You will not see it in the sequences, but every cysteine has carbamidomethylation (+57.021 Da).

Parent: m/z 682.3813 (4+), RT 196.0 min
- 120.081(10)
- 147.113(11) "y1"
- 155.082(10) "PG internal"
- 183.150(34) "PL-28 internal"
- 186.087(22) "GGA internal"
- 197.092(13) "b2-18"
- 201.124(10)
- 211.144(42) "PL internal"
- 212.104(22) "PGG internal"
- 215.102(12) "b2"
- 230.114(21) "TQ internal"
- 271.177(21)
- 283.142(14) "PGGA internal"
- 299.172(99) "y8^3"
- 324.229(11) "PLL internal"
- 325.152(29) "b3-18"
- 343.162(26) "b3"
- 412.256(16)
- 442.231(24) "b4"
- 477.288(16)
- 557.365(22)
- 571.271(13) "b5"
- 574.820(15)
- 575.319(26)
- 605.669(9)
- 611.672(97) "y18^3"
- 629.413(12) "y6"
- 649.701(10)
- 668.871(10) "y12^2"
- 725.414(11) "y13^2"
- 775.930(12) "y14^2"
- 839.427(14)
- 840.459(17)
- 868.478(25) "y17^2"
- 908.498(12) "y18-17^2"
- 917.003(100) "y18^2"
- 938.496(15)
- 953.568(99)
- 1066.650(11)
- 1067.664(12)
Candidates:
  (ac)-ATQVEPLLPGGATLLQAEEHGGLVRK (highly likely, 90%)
Mods: acetylation on the N-terminus | Chemical formula: C120H200N34O38 | Calculated monoisotopic mass: 2725.4763 Da | Error: +7.3 ppm | Intensity explained: 68% | Source protein: La-related protein 1 (LARP1, Q6PKG0) | Species: Homo sapiens

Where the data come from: The sample is from Homo sapiens. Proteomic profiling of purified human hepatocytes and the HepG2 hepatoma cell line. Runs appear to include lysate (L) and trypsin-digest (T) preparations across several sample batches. Experimental condition: method: Q Exactive, LC-MS/MS. Proteolytic enzyme: trypsin. For these spectra the fragmentation method was HCD.